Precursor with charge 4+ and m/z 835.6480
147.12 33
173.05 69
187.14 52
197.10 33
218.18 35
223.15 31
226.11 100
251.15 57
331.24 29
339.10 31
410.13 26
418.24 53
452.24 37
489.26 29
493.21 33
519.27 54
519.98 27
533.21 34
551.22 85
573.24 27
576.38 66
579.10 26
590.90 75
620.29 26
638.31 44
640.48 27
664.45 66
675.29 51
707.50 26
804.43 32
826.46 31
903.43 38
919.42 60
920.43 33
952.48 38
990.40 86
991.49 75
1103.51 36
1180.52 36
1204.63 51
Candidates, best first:
  HLSNVSSTGS(+79.97)IDM(+15.99)VDSPQLATLADEVSASLAK (35%)
  HLSNVSSTGSIDM(+15.99)VDS(+79.97)PQLATLADEVSASLAK (15%)
  HLSNVS(+79.97)STGSIDM(+15.99)VDSPQLATLADEVSASLAK (15%)
  HLSNVSS(+79.97)TGSIDM(+15.99)VDSPQLATLADEVSASLAK (15%)
  other (20%)
From protein: Microtubule-associated protein tau (Mapt, P19332)
Location: 718-749
Organism: Rattus norvegicus
What each peak is (top candidate): 990.40 [y10], 551.22 [b5], 590.90 [b12-98^2], 576.38 [y6], 664.45 [b13-98^2], 919.42 [y9], 251.15 [b2], 418.24 [y4], 675.29 [y7], 1204.63 [y12], 638.31 [b6], 952.48 [b10-98], 452.24 [b4], 1103.51 [y11], 1180.52 [b12-98], 218.18 [y2], 533.21 [b11-98^2 or b5-18], 147.12 [y1], 920.43 [y9+i], 804.43 [y8], 223.15 [a2], 826.46 [b8], 331.24 [y3], 489.26 [y5], 573.24 [b11-18^2], 620.29 [b6-18]

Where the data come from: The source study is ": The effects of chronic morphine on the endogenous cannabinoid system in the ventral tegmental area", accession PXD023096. Sample organism: Rattus norvegicus. Sample details: strain: Sprague Dawley; material: ventral tegmental area tissue; extract: RIPA lysate, SDS-PAGE in-gel trypsin digest. Acquisition instrument: Orbitrap Fusion Lumos. Fragment m/z values are accurate only to about 0.5.